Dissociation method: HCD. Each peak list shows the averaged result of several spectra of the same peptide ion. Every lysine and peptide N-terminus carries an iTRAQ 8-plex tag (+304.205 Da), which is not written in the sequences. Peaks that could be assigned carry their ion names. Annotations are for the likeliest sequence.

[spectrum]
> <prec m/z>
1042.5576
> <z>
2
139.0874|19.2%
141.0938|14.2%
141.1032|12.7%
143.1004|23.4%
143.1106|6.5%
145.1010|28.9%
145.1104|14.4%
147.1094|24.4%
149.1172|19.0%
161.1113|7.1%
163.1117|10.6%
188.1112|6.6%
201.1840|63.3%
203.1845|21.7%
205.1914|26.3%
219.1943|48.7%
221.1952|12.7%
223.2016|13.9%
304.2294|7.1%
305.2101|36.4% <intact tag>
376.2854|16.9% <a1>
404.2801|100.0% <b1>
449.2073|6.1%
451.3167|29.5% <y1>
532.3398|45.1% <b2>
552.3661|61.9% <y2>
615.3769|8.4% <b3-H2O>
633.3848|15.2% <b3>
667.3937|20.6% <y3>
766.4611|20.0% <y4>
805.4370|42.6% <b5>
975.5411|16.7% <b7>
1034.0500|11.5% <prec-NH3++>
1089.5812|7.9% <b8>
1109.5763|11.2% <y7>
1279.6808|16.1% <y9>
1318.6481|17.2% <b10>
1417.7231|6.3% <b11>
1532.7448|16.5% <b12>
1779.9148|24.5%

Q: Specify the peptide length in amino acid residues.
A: Its length is 14 residues.

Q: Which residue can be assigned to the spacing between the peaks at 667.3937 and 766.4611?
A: gap=99.0674; residue=valine (V); residue mass=99.0684

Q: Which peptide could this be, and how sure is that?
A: VQTGDGINNDVDTK (99%)

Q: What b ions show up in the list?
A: b1, b2, b3, b5, b7, b8, b10, b11 and b12.

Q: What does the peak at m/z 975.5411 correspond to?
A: The ion at m/z 975.5411 is b7, corresponding to the first 7 residues (VQTGDGI), charge 1+.